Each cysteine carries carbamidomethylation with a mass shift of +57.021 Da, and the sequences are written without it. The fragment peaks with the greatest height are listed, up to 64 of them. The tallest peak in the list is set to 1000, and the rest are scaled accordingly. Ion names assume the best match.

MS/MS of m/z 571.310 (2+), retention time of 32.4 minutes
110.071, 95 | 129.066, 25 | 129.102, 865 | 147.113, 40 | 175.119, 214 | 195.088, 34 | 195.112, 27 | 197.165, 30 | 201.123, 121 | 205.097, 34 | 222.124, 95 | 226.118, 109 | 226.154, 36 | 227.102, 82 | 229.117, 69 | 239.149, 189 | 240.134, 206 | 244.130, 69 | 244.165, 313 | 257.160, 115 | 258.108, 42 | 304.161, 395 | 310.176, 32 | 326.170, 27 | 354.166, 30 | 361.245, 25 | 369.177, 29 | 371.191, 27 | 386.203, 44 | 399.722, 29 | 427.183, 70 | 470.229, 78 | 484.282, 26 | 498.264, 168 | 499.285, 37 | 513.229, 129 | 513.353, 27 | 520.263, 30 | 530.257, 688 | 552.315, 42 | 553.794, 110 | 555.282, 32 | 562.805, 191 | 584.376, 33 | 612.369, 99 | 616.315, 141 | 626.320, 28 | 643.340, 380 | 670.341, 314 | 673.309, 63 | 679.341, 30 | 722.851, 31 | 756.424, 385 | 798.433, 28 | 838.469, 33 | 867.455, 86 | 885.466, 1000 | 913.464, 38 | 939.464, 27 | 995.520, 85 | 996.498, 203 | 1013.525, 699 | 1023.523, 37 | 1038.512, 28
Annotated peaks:
m/z 175.12: y1
m/z 304.16: y2
m/z 530.26: y4
m/z 643.34: y5
m/z 756.42: y6
m/z 885.47: y7
m/z 1013.53: y8
m/z 257.16: b2
m/z 386.20: b3
m/z 499.29: b4
m/z 612.37: b5
m/z 838.47: b7
m/z 513.23: y4-NH3
m/z 626.32: y5-NH3
m/z 867.46: y7-H2O
m/z 995.52: y8-H2O
m/z 996.50: y8-NH3
m/z 498.26: y8-H2O 2+
m/z 239.15: b2-H2O
m/z 240.13: b2-NH3
m/z 369.18: b3-NH3
m/z 584.38: a5
m/z 562.81: parent-NH3 2+
m/z 227.10: PE internal
m/z 258.11: QE internal
m/z 371.19: QEI internal
Peptide call: KQEILPEER
Reliability: 90%
Mods: none; Theoretical neutral mass: 1140.6139 Da; Intensity explained: 63%; Bonds covered: 7 of 8; Taxon: Homo sapiens; Neutral mass: 1140.605 Da; Stretches of unproven order: P6-E7

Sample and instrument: Origin (species): Homo sapiens. Fragmentation: HCD.